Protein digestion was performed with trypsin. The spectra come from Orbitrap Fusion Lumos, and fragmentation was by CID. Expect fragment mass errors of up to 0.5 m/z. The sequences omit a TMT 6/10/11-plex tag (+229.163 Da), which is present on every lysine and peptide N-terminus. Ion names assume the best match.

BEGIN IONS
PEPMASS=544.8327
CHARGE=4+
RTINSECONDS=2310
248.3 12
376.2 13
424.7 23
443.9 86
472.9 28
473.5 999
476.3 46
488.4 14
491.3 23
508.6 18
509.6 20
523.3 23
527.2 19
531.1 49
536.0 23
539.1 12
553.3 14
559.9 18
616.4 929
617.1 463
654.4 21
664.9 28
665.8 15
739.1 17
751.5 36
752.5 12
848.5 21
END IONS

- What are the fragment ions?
  y2 (491.3); y3 (654.4); y4 (751.5); y5 (848.5); y5^2 (424.7); y6^2 (473.5); b7^2 (616.4); b8^2 (664.9); b8^3 (443.9); y4 M+1 (752.5)

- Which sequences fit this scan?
  LKVFDGIPPPYDK
Match probability: 0.99

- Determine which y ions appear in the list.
  y2, y3, y4, y5 and y6.

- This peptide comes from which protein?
  Large ribosomal subunit protein uL13 (RPL13A, P40429), residues 102 to 114 (not unique: other genes encoding it, 1).

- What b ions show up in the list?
  b7 and b8.